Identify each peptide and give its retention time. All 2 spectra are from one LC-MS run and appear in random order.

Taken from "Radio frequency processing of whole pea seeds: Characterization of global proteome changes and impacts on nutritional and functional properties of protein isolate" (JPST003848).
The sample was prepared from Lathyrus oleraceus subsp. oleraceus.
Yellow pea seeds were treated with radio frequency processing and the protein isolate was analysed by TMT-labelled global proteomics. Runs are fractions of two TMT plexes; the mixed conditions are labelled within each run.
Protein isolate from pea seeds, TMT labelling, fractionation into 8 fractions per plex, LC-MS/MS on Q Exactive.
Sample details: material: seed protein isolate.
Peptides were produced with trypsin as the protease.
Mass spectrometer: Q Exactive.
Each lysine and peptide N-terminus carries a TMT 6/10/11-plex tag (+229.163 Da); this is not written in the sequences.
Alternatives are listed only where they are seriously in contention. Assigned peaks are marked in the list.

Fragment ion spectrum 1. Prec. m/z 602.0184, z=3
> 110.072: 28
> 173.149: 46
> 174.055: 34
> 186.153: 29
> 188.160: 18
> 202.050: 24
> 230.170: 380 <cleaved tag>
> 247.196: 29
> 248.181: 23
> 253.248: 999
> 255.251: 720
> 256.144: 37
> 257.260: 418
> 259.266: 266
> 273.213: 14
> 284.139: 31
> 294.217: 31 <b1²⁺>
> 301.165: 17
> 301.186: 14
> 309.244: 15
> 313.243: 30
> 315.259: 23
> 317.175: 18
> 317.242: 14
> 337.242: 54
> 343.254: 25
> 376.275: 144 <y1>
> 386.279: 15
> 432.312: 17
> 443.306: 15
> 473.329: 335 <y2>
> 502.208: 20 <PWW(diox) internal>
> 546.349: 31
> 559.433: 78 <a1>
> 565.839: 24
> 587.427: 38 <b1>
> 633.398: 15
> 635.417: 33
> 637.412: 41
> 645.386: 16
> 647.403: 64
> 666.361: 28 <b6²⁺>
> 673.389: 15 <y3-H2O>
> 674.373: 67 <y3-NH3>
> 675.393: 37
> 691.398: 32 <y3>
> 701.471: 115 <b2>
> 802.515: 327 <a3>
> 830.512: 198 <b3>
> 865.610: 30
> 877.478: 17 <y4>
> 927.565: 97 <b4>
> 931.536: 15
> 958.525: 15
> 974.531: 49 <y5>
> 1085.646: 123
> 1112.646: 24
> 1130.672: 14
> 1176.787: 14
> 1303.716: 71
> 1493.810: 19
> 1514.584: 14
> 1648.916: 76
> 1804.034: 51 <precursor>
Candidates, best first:
1) KNEPWW(diox)PK (confidence 0.90)
Eluted at 47.4 min

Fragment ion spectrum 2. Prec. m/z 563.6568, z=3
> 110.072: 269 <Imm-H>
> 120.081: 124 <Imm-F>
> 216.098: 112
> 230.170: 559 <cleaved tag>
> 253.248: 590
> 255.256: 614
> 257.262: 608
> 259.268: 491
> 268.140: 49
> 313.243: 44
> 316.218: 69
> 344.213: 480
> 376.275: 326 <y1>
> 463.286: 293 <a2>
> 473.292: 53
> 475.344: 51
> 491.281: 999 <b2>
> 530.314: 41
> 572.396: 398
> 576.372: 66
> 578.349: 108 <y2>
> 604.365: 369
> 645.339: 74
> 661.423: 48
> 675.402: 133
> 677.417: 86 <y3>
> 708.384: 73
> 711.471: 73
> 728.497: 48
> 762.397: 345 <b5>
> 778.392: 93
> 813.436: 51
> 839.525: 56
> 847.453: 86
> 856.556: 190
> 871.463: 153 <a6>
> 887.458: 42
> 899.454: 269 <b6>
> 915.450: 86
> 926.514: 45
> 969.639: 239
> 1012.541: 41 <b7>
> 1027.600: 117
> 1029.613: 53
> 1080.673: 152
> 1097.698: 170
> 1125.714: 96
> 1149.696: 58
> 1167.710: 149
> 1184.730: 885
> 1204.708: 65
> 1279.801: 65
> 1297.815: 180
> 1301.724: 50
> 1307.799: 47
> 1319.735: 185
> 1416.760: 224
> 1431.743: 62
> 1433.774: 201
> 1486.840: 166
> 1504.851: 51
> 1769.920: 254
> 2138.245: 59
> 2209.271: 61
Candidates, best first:
1) FNVGDHLVW(ox)K (confidence 0.90)
Eluted at 58.7 min